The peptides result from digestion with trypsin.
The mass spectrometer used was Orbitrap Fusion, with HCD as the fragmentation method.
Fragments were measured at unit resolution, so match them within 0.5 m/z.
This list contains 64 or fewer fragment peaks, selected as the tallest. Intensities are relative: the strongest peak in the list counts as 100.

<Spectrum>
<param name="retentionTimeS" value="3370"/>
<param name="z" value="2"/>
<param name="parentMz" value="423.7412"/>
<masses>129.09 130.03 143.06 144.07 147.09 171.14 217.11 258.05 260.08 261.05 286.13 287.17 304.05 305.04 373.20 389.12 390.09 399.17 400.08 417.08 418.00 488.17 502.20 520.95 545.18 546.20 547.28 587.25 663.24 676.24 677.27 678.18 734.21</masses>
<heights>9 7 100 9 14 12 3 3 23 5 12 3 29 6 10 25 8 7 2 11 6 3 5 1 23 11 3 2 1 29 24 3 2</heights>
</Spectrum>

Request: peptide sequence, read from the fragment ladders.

Neutral mass 845.468 Da (precursor m/z 423.7412, 2+).

Starting from water plus a proton (19.018), the y series reads from the C-terminus:
y1 147.09: +128.07 = K/Q
y2 260.08: +112.99 = L/I
y3 373.20: +113.12 = L/I
y4 488.17: +114.97 = D
y5 545.18: +57.01 = G
y6 676.24: +131.06 = M
Going from the last y ion to the whole peptide (MH+): 170.24 = a gap (could be A + V, or G + L/I, in either order)

The b ladder begins at 1.007 (a proton) and is read from the N-terminus:
b2 171.14: +170.13 = a gap (could be A + V, or G + L/I, in either order)
b 587.25: +416.11 = an unassigned stretch
From the final b ion to the whole peptide (MH+ minus water): 241.21 = a gap (could be K/Q + L/I, in either order)

Together the steps give [170.13]MGDLL(K/Q), with each open stretch written as its mass. L = Leu or Ile.

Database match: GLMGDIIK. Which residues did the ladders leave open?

- GL: calculated 170.106, observed 170.13
Total: 845.468 Da calculated, 845.468 Da from the precursor.

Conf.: near certain, 99%
Annotation: [(129.09, "y1-H2O"), (143.06, "a2"), (147.09, "y1"), (171.14, "b2"), (260.08, "y2"), (373.20, "y3"), (488.17, "y4"), (545.18, "y5"), (546.20, "y5 13C"), (587.25, "b6"), (676.24, "y6")]